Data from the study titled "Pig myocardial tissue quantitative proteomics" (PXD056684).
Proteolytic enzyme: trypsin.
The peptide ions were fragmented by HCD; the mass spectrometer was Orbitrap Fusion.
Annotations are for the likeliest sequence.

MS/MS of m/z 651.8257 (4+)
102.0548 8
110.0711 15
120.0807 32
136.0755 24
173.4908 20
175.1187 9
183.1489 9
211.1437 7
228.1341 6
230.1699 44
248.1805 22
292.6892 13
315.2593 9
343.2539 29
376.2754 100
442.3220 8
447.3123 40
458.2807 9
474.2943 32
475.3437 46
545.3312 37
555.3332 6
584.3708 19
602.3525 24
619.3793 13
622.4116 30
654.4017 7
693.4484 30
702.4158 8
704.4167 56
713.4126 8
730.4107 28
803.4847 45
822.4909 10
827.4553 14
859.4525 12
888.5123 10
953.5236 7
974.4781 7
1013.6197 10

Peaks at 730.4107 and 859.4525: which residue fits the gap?
With a residue mass of 129.0426, glutamate (E) matches the gap of 129.0418.

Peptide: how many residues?
Number of residues: 19.

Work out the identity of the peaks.
y1+ +K(+229.16) = 376.2754 | y2+ +V = 475.3437 | y3+ +F = 622.4116 | y4+ +A = 693.4484 | y5+ +E = 822.4909 | b1+ +(+229.16)-L = 343.2539 | b2+ +M = 474.2943 | b3+ +A = 545.3312 | b4+ +G = 602.3525 | b5+ +Q = 730.4107 | b6+ +E = 859.4525 | b7+ +D = 974.4781 | a1+ = 315.2593 | a5+ = 702.4158 | internal IN = 228.1341 | immonium E = 102.0548 | immonium F = 120.0807 | immonium Y = 136.0755 | tag ion = 230.1699

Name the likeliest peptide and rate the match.
(+229.16)-LMAGQEDSNGC(+57.02)INYEAFVK(+229.16)
Probability correct: 0.99
Another precursor seems to contribute: (+229.16)-LVFDVPLLNEHAK(+229.16) [z=3] - b2+ = 442.3220 | y2+ = 447.3123 | y3+ = 584.3708 | b4+ = 704.4167 | y4+ = 713.4126 | b5+ = 803.4847 | y5+ = 827.4553 | b7+ = 1013.6197